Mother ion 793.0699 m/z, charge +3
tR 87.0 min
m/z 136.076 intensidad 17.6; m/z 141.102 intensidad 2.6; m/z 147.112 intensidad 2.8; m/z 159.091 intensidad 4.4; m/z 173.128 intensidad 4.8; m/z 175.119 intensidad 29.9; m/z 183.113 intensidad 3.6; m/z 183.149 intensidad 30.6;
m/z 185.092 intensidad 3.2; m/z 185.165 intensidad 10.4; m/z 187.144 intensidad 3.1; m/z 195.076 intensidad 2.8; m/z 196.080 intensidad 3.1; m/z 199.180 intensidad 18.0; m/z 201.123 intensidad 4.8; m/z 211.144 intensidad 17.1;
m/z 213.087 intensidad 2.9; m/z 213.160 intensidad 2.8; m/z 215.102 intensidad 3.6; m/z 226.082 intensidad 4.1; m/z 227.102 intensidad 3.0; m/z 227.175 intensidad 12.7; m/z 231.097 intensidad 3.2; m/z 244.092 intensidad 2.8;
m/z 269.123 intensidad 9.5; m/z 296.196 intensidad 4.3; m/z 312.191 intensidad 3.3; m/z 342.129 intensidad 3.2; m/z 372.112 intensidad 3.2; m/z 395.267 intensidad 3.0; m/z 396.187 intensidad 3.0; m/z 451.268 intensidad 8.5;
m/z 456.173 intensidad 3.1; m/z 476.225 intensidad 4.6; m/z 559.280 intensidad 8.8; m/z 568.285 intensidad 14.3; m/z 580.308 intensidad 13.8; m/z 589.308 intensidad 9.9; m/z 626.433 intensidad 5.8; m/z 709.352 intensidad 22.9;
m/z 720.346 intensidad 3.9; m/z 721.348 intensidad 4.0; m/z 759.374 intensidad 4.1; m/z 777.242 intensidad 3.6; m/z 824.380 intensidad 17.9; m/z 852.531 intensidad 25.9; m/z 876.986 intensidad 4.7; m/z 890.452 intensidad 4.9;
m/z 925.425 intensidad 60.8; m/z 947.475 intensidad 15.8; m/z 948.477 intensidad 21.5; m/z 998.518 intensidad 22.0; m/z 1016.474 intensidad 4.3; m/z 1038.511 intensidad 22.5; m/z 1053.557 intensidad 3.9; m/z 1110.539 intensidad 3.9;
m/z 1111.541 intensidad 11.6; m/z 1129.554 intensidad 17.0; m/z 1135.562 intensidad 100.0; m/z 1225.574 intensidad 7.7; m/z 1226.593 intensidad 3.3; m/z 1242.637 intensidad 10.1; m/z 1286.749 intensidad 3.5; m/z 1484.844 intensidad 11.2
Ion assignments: y1 +R (175.119), y3 +YI (451.268), y4 +E (580.308), y5 +E (709.352), y6 +D (824.380), y7 +T (925.425), y8 +L (1038.511), y9 +P (1135.562), y9^2 (568.285), y16^2 (947.475), b2 +LL (227.175), b9 (998.518), b10 +M (1129.554), b11 +L (1242.637), y9-H2O^2 (559.280), b10-H2O (1111.541), b16-H2O^2 (890.452), a2 (199.180), internal LP-CO (183.149), internal LP (211.144), internal VD (215.102), internal PLT (312.191), imm(Y) (136.076)
Candidate: LLEQGDKVDMLPLTDEEYIR (confident, 99%)
Modified residues: none; Precursor mass error: -0.2 ppm; Share of listed intensity explained: 69%; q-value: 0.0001; Source protein: Trafficking protein particle complex subunit 11 (KK1_032652, A0A151RTC0); Neutral mass: 2376.188 Da; Order not shown by the fragments: E3-Q4, G5-D9, Y18-I19
Looks chimeric with: LVTVVNPGNPTGTYIPEPLLKR, charge 3, m/z 793.45; its peaks: b2 (213.160), y5 (626.433), y7 (852.531), y11 (1286.749), y13 (1484.844)

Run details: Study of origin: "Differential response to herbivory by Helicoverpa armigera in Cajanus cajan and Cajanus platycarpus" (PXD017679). Taxon: Cajanus cajan. Experimental condition: material: leaf. Peptides were produced with trypsin as the protease. These spectra were measured on Q Exactive HF.